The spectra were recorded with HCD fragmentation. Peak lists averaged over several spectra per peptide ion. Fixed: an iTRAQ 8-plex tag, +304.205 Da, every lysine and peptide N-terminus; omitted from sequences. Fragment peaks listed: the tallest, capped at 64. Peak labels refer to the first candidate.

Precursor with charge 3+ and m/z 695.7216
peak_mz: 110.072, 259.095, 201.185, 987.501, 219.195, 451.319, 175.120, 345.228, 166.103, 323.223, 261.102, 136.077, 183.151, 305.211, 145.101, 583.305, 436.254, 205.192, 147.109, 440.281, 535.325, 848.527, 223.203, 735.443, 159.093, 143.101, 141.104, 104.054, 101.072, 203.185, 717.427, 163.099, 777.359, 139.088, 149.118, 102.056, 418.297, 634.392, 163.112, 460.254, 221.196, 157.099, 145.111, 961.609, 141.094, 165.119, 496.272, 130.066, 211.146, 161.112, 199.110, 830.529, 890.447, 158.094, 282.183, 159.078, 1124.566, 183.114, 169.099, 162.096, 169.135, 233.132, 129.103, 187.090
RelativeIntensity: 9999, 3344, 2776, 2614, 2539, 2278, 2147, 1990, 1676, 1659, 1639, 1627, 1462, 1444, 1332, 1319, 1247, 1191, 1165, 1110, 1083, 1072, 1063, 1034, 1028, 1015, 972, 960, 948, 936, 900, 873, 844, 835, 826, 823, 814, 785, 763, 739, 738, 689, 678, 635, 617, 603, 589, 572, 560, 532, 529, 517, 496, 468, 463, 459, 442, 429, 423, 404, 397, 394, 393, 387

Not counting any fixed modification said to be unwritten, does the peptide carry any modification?
No modifications to list.

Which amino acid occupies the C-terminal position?
Residue: arginine (R).

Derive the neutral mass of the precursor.
Neutral mass: 2084.143 Da; formula: (m/z − 1.00728) × 3.

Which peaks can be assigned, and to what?
y1 +R (175.12); y3 +GL (345.23); y4 +D (460.25); y7 +AMD (777.36); y8 +I (890.45); y9 +P (987.50); y10 +H (1124.57); b1 +M (436.25); b2 +V (535.33); b3 +V (634.39); b4 +T (735.44); b5 +L (848.53); b6 +I (961.61); y1-NH3 (158.09); b4-H2O (717.43); int PIA (282.18); imm. M (104.05); imm. H (110.07); tag ion (305.21)

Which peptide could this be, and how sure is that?
1. MVVTLIHPIAMDDGLR (99%)

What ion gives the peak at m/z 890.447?
m/z 890.447 is labelled y8, which refers to the last 8 residues (IAMDDGLR), charge 1+.

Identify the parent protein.
Elongation factor Tu 2 (tufB, P0CE48), residues 359 to 374 (not unique: other genes encoding it, 1).

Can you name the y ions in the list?
y1, y3, y4, y7, y8, y9 and y10.